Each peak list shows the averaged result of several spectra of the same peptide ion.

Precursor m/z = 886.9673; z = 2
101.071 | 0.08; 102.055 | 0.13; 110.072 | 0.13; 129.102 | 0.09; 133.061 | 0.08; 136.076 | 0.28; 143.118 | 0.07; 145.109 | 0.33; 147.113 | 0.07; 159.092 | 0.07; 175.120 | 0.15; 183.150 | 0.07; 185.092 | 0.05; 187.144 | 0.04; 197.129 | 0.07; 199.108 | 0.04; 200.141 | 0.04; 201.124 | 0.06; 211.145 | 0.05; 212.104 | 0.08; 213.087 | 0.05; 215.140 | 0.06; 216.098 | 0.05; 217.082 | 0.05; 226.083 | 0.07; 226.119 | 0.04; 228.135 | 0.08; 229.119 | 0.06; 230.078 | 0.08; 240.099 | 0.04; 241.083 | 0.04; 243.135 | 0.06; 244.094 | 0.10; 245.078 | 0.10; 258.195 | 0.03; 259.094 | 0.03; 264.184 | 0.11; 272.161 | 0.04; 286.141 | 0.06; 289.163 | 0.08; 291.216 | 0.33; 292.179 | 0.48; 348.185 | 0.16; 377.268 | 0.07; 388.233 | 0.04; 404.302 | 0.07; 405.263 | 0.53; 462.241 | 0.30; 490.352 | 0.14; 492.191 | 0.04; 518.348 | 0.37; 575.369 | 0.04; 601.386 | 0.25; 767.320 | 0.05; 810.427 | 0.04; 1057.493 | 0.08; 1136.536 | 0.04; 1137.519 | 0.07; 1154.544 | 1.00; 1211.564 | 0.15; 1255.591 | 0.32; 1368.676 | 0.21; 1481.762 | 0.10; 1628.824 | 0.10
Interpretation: [+144.1021]-FLLTPSC[+57.0215]FFQVNR 99%
PTMs: an iTRAQ 4-plex tag on the N-terminus and carbamidomethylation on C7
Chemical formula: C80[13C]3H125N20[15N]O20S
Calculated mass: 1771.9201 Da
Bond coverage: 9 of 12
What each peak is: 175.120 -> y1; 289.163 -> y2; 388.233 -> y3; 810.427 -> y6; 1057.493 -> y8; 1154.544 -> y9; 1255.591 -> y10; 1368.676 -> y11; 1481.762 -> y12; 292.179 -> b1; 405.263 -> b2; 518.348 -> b3; 1136.536 -> y9-H2O; 1137.519 -> y9-NH3; 601.386 -> b4-H2O; 264.184 -> a1; 377.268 -> a2; 490.352 -> a3; 185.092 -> int. PS; 187.144 -> int. LT-CO; 197.129 -> int. LT-H2O; 199.108 -> int. TP; 200.141 -> int. QV-CO; 215.140 -> int. LT; 228.135 -> int. QV; 286.141 -> int. TPS; 492.191 -> int. PSC[+57.0215]F; 767.320 -> int. PSC[+57.0215]FFQ; 101.071 -> Imm-Q; 145.109 -> whole tag

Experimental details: The sample was obtained from Plasmodium falciparum. Note that fragmentation was by HCD.